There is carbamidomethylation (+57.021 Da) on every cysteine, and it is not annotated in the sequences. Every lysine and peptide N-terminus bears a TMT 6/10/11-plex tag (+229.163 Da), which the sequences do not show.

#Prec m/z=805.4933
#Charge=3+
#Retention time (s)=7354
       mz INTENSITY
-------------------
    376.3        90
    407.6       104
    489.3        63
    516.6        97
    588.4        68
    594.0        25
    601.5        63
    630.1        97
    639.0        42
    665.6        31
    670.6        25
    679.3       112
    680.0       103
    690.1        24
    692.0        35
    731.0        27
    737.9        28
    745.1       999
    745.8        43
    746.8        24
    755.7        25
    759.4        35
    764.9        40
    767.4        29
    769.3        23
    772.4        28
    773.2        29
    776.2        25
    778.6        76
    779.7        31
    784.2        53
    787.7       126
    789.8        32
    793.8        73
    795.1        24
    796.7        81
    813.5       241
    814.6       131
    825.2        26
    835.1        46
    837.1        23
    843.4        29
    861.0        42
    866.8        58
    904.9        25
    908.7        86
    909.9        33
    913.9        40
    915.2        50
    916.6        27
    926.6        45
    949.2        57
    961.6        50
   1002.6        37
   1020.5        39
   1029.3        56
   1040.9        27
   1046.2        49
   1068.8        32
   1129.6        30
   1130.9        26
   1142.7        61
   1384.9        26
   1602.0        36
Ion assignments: 376.3: y1; 407.6: y5++; 489.3: y2; 516.6: b5++; 588.4: y3; 601.5: b7++; 630.1: b8++; 679.3: b9++; 745.1: b10++; 813.5: y5; 814.6: y5 isotope; 908.7: y6-H2O; 916.6: b4; 926.6: y6; 1602.0: b11
Possible sequences: {"EKLSDGIGVMLPQVLK": 0.99}
Modified residues: only the fixed ones | Molecular formula: C101[13C]12H195N22[15N]3O29S | Calculated monoisotopic mass: 2413.4587 Da | Cleavages seen: 10 of 15 | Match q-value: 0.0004 | From protein: DNA mismatch repair protein Msh6 (MSH6, P52701) | Residues: 645-660 | Taxon: Homo sapiens | Precursor neutral mass: 2413.458 Da | Order taken from the database: E1-S4, G6-I7, P12-Q13

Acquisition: organism=Homo sapiens. The peptides come from proteins digested with trypsin. Instrument used: Orbitrap Fusion Lumos. Fragmentation used: CID. The fragment scans are low resolution (about ±0.5 m/z).